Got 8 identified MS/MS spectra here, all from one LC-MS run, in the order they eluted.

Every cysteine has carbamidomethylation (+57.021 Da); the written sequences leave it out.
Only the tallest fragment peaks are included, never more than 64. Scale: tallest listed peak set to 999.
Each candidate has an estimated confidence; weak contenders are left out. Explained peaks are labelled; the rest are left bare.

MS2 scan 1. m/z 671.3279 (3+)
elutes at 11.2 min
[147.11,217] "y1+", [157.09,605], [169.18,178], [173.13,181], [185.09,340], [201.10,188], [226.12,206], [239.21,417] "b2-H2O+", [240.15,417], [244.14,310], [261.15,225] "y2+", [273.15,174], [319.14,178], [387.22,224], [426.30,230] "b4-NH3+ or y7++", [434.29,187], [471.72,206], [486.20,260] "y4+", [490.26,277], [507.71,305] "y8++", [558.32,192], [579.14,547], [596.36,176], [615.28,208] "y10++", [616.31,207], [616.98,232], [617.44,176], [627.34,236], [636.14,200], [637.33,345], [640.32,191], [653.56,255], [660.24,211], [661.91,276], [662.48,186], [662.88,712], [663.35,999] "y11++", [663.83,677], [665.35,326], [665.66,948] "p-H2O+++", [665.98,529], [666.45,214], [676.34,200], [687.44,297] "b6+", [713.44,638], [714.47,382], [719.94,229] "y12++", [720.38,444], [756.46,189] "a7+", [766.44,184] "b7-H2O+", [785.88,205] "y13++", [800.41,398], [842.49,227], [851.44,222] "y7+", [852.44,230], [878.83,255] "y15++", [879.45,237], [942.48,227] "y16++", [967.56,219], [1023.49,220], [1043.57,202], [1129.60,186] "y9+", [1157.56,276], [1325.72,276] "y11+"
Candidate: QKDAMLPVDYHNNPQNK
Estimated confidence: 0.99

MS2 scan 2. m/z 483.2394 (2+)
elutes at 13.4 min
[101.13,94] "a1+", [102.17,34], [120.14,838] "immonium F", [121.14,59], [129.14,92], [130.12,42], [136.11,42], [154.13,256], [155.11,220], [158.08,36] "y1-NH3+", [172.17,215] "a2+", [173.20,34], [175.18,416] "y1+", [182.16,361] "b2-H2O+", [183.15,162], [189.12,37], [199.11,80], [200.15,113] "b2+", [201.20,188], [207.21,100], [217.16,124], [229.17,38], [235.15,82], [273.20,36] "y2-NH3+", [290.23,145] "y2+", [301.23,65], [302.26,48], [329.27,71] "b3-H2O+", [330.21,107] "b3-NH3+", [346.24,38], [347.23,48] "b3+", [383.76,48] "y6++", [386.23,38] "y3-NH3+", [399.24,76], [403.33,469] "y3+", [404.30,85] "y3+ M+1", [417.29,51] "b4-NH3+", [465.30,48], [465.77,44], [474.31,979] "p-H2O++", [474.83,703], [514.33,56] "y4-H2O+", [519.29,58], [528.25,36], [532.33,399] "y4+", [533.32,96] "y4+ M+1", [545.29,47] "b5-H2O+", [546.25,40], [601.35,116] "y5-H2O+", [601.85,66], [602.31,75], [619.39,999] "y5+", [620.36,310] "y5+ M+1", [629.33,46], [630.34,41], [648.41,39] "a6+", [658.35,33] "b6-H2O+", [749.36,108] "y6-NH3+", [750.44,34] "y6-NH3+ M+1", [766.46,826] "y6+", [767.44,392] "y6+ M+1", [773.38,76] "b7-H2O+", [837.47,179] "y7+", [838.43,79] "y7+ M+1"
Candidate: QAFSELDR
Estimated confidence: 0.99

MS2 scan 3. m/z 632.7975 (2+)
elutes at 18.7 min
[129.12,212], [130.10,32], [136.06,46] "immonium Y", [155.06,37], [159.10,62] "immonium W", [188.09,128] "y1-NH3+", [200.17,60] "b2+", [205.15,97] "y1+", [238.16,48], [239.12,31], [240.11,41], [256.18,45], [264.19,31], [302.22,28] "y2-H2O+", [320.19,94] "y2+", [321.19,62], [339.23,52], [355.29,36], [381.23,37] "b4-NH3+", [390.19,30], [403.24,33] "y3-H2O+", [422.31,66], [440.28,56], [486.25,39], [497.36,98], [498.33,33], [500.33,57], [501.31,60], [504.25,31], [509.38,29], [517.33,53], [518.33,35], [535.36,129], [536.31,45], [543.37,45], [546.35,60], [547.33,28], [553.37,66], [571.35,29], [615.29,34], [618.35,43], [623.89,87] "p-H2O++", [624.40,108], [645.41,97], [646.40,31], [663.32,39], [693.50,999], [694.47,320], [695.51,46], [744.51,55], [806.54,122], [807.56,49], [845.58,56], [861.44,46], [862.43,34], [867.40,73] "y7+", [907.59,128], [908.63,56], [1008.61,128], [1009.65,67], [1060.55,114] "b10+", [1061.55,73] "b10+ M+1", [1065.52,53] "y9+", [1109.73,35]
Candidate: AKPTPYEGTDW
Estimated confidence: 0.98

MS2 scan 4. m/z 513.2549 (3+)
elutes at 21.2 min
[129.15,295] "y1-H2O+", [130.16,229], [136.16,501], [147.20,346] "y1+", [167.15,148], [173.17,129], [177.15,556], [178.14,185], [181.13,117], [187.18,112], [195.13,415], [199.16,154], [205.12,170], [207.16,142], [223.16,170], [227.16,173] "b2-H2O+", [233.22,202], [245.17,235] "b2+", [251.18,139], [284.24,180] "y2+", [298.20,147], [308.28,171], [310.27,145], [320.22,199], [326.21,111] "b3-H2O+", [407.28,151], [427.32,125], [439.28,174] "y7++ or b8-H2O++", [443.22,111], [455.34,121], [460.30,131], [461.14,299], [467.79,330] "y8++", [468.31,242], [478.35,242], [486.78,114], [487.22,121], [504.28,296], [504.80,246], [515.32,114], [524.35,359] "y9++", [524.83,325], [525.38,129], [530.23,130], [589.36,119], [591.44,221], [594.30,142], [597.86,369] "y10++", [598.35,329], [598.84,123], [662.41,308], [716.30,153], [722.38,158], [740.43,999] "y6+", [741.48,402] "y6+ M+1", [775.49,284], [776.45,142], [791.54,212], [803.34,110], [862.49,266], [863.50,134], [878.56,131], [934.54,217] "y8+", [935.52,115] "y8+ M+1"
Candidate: EDVFIGHPDMLHK
Estimated confidence: 0.99

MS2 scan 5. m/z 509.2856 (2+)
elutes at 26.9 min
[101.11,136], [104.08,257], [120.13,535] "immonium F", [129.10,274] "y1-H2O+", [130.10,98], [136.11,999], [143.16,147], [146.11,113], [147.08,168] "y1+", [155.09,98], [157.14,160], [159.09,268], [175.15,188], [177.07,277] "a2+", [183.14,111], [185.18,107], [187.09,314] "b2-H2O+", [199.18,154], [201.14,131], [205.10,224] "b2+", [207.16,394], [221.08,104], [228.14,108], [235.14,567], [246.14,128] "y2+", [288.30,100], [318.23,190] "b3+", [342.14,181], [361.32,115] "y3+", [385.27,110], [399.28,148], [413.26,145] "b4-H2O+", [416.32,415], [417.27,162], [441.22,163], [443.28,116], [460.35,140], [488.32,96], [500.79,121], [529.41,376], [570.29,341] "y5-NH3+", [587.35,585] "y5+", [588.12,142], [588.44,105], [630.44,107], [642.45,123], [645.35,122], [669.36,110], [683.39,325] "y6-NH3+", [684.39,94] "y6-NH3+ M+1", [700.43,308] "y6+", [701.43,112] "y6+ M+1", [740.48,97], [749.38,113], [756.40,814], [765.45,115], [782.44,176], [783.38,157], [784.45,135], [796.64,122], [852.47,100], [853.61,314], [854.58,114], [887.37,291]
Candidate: GFIIPEDVK
Estimated confidence: 0.99

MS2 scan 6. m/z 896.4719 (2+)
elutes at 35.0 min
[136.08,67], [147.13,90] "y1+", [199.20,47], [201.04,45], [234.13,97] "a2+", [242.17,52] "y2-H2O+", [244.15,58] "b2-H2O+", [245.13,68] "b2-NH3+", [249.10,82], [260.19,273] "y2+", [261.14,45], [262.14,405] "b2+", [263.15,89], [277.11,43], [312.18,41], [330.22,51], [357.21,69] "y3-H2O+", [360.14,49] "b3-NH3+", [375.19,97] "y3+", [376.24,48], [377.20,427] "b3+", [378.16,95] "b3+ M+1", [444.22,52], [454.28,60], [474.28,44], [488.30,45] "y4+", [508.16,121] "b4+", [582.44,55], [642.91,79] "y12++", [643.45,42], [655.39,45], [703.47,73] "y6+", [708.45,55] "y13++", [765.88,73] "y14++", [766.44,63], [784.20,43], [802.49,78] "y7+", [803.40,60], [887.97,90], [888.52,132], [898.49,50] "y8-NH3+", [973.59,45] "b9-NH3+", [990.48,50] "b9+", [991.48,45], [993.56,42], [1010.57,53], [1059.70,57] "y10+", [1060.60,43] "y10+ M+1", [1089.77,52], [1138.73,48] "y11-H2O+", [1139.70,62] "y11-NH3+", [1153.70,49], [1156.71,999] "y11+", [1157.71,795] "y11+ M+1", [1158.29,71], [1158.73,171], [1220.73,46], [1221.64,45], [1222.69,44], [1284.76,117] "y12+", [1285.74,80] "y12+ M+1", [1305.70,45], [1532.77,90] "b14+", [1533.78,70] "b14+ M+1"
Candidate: NFDMKPSGIVSQLDLK
Estimated confidence: 0.99

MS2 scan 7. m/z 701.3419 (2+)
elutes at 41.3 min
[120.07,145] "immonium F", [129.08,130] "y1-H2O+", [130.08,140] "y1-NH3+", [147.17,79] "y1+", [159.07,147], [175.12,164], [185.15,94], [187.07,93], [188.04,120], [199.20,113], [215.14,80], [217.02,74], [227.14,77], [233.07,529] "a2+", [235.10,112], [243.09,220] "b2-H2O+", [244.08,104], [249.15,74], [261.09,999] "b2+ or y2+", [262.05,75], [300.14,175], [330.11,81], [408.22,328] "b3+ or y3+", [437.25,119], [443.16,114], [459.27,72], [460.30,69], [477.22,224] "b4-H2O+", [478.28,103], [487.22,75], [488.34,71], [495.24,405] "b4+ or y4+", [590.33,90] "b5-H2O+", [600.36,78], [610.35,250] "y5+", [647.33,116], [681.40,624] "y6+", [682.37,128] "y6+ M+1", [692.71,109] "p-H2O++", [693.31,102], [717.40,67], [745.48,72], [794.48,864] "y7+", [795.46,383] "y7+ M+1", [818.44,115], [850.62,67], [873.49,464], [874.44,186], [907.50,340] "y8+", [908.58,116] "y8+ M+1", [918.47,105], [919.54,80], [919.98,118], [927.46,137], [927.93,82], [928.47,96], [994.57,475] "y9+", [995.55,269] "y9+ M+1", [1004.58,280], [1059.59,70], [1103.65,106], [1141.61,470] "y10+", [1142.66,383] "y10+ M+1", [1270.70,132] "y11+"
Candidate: MEFSILADSFNK
Estimated confidence: 0.99

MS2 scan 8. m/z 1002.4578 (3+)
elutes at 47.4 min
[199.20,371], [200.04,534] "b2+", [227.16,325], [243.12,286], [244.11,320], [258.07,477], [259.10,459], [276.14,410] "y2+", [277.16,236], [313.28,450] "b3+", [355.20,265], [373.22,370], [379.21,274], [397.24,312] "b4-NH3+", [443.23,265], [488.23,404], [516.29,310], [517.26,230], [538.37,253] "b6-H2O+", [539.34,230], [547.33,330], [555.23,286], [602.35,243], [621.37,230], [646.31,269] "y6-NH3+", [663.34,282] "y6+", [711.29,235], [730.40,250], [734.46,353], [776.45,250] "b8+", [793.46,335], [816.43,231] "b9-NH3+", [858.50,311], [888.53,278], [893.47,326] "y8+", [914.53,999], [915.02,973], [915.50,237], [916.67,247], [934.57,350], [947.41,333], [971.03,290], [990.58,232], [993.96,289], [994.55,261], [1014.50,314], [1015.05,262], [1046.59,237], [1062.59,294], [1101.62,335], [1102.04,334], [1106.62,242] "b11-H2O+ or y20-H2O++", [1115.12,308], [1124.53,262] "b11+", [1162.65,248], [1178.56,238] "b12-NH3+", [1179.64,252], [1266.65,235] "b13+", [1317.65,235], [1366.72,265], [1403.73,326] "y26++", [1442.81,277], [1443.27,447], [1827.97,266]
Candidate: QAITAAGYGCMAAIDVDKYLTESADNQE
Estimated confidence: 0.90

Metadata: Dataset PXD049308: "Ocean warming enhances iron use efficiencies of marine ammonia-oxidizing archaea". The specimen is from Nitrosopumilus maritimus SCM1. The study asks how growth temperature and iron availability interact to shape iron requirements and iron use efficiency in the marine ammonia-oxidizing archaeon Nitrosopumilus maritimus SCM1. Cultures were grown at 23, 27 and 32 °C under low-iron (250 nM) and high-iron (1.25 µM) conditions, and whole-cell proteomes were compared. The sample: strain: SCM1; material: whole cells; medium: trace metal clean medium with 1 mM ammonia. Proteolysis: trypsin. MS used: Orbitrap Fusion. Expect fragment mass errors of up to 0.5 m/z.